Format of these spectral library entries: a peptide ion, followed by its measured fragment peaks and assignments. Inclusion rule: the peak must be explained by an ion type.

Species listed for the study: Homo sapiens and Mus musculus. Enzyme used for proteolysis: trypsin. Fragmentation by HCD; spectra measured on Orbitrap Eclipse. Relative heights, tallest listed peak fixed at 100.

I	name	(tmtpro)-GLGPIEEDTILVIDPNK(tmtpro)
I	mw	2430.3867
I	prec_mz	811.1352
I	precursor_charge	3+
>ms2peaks
(241.08, 17) [int(EE-H2O)] (259.09, 13) [int(EE)] (305.21, 21) [whole tag] (331.71, 9) [y3++] (362.24, 17) [b1+] (447.33, 8) [a2+] (451.32, 49) [y1+] (475.32, 33) [b2+]
(532.34, 68) [b3+] (565.36, 18) [y2+] (662.42, 100) [y3+] (714.48, 14) [a5+] (742.48, 84) [b5+] (777.44, 21) [y4+] (871.52, 60) [b6+] (890.53, 19) [y5+]
(1000.56, 12) [b7+] (1115.59, 17) [b8+] (1198.63, 57) [b9-H2O+] (1216.64, 18) [b9+] (1329.72, 9) [b10+]
Confidence in the match: very strong